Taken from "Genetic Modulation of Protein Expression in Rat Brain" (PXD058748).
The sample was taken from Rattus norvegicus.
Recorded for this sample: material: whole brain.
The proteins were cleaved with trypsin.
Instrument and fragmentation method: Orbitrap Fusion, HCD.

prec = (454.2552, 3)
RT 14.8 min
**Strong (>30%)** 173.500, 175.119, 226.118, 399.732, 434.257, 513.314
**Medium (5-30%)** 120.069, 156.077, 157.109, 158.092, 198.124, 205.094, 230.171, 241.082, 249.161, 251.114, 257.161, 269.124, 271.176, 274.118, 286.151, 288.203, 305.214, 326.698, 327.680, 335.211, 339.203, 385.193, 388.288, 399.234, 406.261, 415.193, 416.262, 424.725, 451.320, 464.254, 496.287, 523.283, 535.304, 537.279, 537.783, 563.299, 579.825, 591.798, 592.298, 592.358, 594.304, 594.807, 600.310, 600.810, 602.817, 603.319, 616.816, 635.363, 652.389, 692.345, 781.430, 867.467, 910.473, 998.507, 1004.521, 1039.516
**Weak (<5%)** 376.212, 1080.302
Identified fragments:
  513.31 y4
  175.12 y1
  399.73 y6++
  434.26 b1
  226.12 internal PQ
  335.21 y5++
  563.30 b2
  496.29 y4-NH3
  910.47 y7-NH3
  305.21 cleaved tag
  158.09 y1-NH3
  781.43 y6-NH3
  652.39 y5-NH3
  257.16 y4++
  416.26 y3
  464.25 y7++
  424.73 b4++
  406.26 a1
  288.20 y2
  271.18 y2-NH3
  198.12 internal PQ-CO
  415.19 internal EER
  339.20 internal PQI
  399.23 y3-NH3
  286.15 internal ER
  537.28 b6++
  157.11 y1-H2O
  326.70 y5-NH3++
  692.35 b3
  535.30 a2
Putative IDs:
- [TMTpro]-EEERPQIR, 99%
Mods: a TMTpro tag on the N-terminus
Molecular formula: C51[13C]7H98N16[15N]2O19
Theoretical neutral mass: 1359.7431 Da
Precursor mass error: +0.5 ppm
Intensity explained: 62%
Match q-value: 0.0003
Protein: Unconventional myosin-Va (Myo5a, A0A8I5ZJ51)
Location: 1190-1197